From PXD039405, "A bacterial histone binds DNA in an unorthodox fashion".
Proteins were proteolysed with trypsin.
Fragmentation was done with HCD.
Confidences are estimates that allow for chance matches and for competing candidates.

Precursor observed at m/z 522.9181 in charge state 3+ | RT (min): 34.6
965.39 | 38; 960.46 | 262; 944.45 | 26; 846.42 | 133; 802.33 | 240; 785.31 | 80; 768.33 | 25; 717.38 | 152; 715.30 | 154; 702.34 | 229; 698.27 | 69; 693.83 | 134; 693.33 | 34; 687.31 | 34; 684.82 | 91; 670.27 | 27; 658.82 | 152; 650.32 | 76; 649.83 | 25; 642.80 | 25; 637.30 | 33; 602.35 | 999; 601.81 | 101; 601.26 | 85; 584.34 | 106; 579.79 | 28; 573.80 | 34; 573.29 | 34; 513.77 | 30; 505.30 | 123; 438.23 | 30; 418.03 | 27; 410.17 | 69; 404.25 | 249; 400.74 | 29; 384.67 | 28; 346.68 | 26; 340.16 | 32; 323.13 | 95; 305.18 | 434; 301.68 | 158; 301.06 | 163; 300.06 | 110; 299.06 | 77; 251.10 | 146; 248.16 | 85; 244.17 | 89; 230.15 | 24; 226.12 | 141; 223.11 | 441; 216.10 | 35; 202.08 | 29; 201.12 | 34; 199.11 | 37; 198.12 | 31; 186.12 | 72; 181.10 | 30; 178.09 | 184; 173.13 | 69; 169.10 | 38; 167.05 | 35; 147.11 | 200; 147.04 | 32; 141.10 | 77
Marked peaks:
147.11: y1
173.13: internal-TV-CO
181.10: internal-PT-H2O
199.11: internal-PT
201.12: internal-TV
202.08: internal-SN
223.11: a2
230.15: y2-H2O
248.16: y2
251.10: b2
301.68: y6 2+
305.18: y3
404.25: y4
505.30: y5
573.29: y10 2+
584.34: y6-H2O
601.81: y11 2+
602.35: y6
658.82: y12 2+
693.33: y13-H2O 2+
693.83: y13-NH3 2+
702.34: y13 2+
717.38: y7
846.42: y8
960.46: y9
965.39: b8
Best match: YSNGK(cam)NEDPTVGTK
Probability correct: 90%
Modified residues: carbamidomethylation on K5
Mass error: +0.2 ppm
Cleavages seen: 13 of 13
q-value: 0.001
Protein match: Major outer membrane protein (Bd0427, Q6MQN4)
Residues: 136-149
Residues whose order the peaks leave open: none